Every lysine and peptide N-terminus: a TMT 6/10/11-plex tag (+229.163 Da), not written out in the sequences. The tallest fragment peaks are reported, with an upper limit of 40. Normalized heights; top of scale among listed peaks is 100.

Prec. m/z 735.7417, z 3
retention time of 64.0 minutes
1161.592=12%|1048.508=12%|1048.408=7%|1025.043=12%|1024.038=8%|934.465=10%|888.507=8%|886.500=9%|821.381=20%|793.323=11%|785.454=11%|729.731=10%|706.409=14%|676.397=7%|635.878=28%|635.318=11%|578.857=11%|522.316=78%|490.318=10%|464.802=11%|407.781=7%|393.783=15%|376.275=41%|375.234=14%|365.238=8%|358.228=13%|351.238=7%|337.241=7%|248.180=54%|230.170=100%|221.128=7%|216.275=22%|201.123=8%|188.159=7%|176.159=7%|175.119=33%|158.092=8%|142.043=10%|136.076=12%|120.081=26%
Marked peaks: 175.12 [y1 +R], 375.23 [y3 +SL], 635.32 [y5 +ME], 821.38 [y7 +GE], 934.47 [y8 +L], 1048.51 [y9 +N], 1161.59 [y10 +L], 351.24 [b2^2 +KN], 407.78 [b3^2 +L], 464.80 [b4^2 +N], 522.32 [b5^2 +D], 578.86 [b6^2 +L], 635.88 [b7^2 +N], 785.45 [b10^2 +LGE], 158.09 [y1-NH3], 729.73 [precursor-NH3^3], 230.17 [intact tag]
Proposed sequence: KNLNDLNLGEMESLR with an M+1 precursor
Estimated probability: 99%
Alternative assignments: nothing close
Mods: only the fixed ones | Elemental formula: C88[13C]8H164N24[15N]2O30S | Calculated monoisotopic mass: 2203.2036 Da | Bond coverage: 10 of 14 | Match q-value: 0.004 | Source protein: Hemocyanin type 1 (A0A7R6RYX0) | Protein positions: 1277-1291 | Observed mass: 2204.203 Da (M+1 peak)

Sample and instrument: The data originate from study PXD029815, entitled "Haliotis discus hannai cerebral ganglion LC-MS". The sample under study is from Haliotis discus hannai. The sample: run type: fraction series; material: cerebral ganglion; time of day: 00:00 (group D) and 12:00 (group L) mixed in TMT set. Digestion protease: trypsin. The mass spectrometer used was LTQ FT, with HCD as the fragmentation method.